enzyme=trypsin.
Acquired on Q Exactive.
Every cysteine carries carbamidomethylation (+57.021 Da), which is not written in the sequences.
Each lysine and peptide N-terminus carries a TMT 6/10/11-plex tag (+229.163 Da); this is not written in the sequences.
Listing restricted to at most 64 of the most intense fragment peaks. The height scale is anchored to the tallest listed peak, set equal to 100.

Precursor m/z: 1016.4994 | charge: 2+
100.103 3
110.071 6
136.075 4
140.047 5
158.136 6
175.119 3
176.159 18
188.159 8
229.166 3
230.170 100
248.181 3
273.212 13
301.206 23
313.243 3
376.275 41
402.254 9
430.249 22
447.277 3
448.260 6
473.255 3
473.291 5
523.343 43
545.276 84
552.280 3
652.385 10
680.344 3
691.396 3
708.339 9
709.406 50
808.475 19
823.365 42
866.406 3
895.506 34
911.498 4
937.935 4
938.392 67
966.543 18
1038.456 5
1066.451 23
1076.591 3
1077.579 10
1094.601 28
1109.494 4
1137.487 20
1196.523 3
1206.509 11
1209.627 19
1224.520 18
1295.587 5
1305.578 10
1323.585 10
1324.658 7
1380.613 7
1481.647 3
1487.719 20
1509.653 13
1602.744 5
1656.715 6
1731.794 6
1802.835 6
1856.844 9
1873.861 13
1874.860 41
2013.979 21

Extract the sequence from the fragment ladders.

For precursor m/z 1016.4994 and charge 2+: neutral mass 2030.984 Da.

With water plus a proton (19.018) as the starting point, the y ladder from the C-terminus reads:
y1 376.275: +357.257 = K(+229.16)
y2 523.343: +147.068 = F
y3 652.385: +129.042 = E
y4 709.406: +57.021 = G
y5 808.475: +99.069 = V
y6 895.506: +87.031 = S
y7 966.543: +71.037 = A
y8 1094.601: +128.058 = Q
y9 1209.627: +115.026 = D
y10 1324.658: +115.031 = D
y11 1487.719: +163.061 = Y
y12 1602.744: +115.025 = D
y13 1731.794: +129.050 = E
Mass difference, last y ion to MH+: 300.20 = A with the terminal +229.16

b series read N-terminus first; origin at a proton (1.007):
b1 301.206: +300.199 = A with the terminal +229.16
b2 430.249: +129.043 = E
b3 545.276: +115.027 = D
b4 708.339: +163.063 = Y
b5 823.365: +115.026 = D
b6 938.392: +115.027 = D
b7 1066.451: +128.059 = Q
b8 1137.487: +71.036 = A
b9 1224.520: +87.033 = S
b10 1323.585: +99.065 = V
b11 1380.613: +57.028 = G
b12 1509.653: +129.040 = E
b13 1656.715: +147.062 = F
(MH+ - H2O) less the final b ion: 357.27 = K(+229.16)

The match is the peptide AEDYDDQASVGEFK. Its calculated mass is 2030.984 Da.

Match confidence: very strong, 99%
Ion assignments:
| m/z | ion |
|---|---|
| 136.075 | imm. Y |
| 230.170 | intact tag |
| 273.212 | a1 |
| 301.206 | b1 |
| 376.275 | y1 |
| 402.254 | a2 |
| 430.249 | b2 |
| 523.343 | y2 |
| 545.276 | b3 |
| 652.385 | y3 |
| 680.344 | a4 |
| 691.396 | y4-H2O |
| 708.339 | b4 |
| 709.406 | y4 |
| 808.475 | y5 |
| 823.365 | b5 |
| 895.506 | y6 |
| 938.392 | b6 |
| 966.543 | y7 |
| 1038.456 | a7 |
| 1066.451 | b7 |
| 1076.591 | y8-H2O |
| 1077.579 | y8-NH3 |
| 1094.601 | y8 |
| 1109.494 | a8 |
| 1137.487 | b8 |
| 1196.523 | a9 |
| 1206.509 | b9-H2O |
| 1209.627 | y9 |
| 1224.520 | b9 |
| 1295.587 | a10 |
| 1305.578 | b10-H2O |
| 1323.585 | b10 |
| 1324.658 | y10 |
| 1380.613 | b11 |
| 1481.647 | a12 |
| 1487.719 | y11 |
| 1509.653 | b12 |
| 1602.744 | y12 |
| 1656.715 | b13 |
| 1731.794 | y13 |